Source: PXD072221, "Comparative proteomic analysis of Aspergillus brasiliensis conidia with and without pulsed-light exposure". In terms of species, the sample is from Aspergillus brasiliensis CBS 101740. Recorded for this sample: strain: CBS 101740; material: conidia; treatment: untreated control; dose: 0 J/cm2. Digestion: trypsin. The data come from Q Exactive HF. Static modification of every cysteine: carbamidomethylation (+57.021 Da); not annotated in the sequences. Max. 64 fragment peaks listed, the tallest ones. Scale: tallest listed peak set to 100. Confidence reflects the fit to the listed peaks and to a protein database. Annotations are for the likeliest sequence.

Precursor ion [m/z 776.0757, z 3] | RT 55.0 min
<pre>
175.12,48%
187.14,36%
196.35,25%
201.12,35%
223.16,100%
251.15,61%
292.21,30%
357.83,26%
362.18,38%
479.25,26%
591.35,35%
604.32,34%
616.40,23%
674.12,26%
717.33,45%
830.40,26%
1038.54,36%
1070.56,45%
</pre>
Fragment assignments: 223.16: a(2); 251.15: b(2); 175.12: y(1); 1070.56: y(9); 362.18: b(3)-H2O; 1038.54: y(18)++; 604.32: y(10)++; 479.25: b(4)
Candidate sequences: {"HIEVQLLGDNHGNVVHLFER": 0.90}
Mods: none
Formula: C103H160N32O30
Theoretical neutral mass: 2325.1978 Da
Protein: Pyruvate carboxylase (ASPBRDRAFT_127560, A0A1L9UI34)
Location: 250-269
Taxon: Aspergillus brasiliensis
Residues the ladder does not order: H1-I2, E3-V4, Q5-N10, G12-E19